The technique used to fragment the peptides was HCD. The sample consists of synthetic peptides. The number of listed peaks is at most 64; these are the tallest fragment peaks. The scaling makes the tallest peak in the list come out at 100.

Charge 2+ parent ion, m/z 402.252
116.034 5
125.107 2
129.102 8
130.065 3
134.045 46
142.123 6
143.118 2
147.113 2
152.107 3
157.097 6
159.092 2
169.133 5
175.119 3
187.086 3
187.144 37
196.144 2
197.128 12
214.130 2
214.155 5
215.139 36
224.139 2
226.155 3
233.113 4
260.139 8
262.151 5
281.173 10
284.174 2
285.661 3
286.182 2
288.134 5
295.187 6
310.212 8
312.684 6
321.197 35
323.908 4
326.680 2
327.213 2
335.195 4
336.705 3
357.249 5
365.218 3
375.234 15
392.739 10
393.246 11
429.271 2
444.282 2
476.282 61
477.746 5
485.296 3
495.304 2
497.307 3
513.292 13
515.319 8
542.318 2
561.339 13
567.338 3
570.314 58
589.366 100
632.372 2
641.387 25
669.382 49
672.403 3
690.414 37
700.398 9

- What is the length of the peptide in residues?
  7 residues in total.

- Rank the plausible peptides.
  LTITLSR
Chance of being right: 99%

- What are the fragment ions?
  589.37  y5
476.28  y4
690.41  y6
187.14  a2
215.14  b2
375.23  y3
197.13  b2-H2O
393.25  precursor-H2O^2
310.21  b3-H2O
295.19  y5^2
262.15  y2
672.40  y6-H2O
175.12  y1
336.71  y6-H2O^2
286.18  y5-H2O^2
429.27  b4

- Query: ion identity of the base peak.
  mz=589.366; ion=y5; description=the last 5 residues (ITLSR), charge 1+

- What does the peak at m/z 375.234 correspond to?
  Peak m/z 375.234 -> y3: the last 3 residues (LSR), charge 1+.

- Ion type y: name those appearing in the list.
  y1, y2, y3, y4, y5 and y6.